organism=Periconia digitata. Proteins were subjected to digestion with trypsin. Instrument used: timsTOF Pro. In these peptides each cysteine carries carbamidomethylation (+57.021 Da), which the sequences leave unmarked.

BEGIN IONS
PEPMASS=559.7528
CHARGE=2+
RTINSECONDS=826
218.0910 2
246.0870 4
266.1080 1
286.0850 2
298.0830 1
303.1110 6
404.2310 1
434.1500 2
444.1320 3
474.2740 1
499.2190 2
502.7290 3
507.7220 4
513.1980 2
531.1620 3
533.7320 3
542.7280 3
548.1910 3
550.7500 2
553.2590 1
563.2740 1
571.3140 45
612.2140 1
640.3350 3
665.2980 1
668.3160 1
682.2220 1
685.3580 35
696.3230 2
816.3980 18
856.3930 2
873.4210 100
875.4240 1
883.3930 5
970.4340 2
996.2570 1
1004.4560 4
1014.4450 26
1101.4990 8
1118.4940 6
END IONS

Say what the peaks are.
571.31 -> y5, 685.36 -> y6 +N, 816.40 -> y7 +M, 873.42 -> y8 +G, 1004.46 -> y9 +M, 502.73 -> y9^2, 246.09 -> b2 +NM, 303.11 -> b3 +G, 434.15 -> b4 +M, 548.19 -> b5 +N, 856.39 -> y8-NH3, 286.09 -> b3-NH3, 531.16 -> b5-NH3, 218.09 -> a2, 550.75 -> precursor-H2O^2, 1118.49 -> precursor

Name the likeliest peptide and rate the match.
{"NMGMNPAVER": "high"}

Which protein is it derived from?
Acetyltransferase component of pyruvate dehydrogenase complex (PDIGIT_LOCUS283, A0A9W4U2Q0), residues 405 to 414.

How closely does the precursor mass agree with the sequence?
Theoretical m/z = 559.7577, thus error = -8.8 ppm.

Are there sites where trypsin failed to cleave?
Missed cleavages: none.